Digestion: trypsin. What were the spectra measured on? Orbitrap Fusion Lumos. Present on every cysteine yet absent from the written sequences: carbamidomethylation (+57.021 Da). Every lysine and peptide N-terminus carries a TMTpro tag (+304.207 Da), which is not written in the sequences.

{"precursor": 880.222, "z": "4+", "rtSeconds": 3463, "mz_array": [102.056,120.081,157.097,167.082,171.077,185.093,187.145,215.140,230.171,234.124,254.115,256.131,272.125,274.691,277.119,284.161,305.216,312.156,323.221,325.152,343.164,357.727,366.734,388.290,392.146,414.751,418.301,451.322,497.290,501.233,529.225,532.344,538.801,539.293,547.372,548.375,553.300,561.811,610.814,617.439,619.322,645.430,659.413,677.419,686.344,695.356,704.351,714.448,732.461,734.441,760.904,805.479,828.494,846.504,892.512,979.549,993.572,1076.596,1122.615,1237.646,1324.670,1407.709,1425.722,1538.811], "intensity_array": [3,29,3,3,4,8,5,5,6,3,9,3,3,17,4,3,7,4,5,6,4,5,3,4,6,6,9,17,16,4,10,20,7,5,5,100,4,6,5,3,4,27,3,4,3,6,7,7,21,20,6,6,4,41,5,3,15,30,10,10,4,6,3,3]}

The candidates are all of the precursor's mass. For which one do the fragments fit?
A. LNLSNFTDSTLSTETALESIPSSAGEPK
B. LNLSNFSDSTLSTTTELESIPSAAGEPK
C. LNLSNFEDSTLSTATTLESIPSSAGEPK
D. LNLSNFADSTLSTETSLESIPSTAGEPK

LNLSNFEDSTLSTATTLESIPSSAGEPK, candidate C.

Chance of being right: 0.99
Peak annotations: 548.375 [y2+] | 846.504 [b5+] | 1076.596 [y8+] | 120.081 [imm F] | 645.430 [b3+] | 732.461 [b4+] | 532.344 [b2+] | 734.441 [y4+] | 451.322 [y1+] | 274.691 [y2++] | 993.572 [b6+] | 1122.615 [b7+] | 1237.646 [b8+] | 529.225 [int(PSSAGE)] | 418.301 [b1+] | 254.115 [int(PSS-H2O)] | 185.093 [int(PS)] | 538.801 [y8++] | 714.448 [b4-H2O+] | 305.216 [cleaved tag] | 1407.709 [b10-H2O+] | 805.479 [y5+] | 392.146 [int(FED)] | 187.145 [int(TL-CO)] | 892.512 [y6+] | 215.140 [int(TL)] | 277.119 [int(FE)] | 828.494 [b5-H2O+] | 677.419 [y3+] | 1324.670 [b9+] | 343.164 [int(PSSA)] | 157.097 [int(PS-CO)] | 1425.722 [b10+] | 272.125 [int(PSS)] | 167.082 [int(PS-H2O)] | 617.439 [a3+] | 659.413 [y3-H2O+] | 979.549 [y7+] | 102.056 [imm E] | 1538.811 [b11+]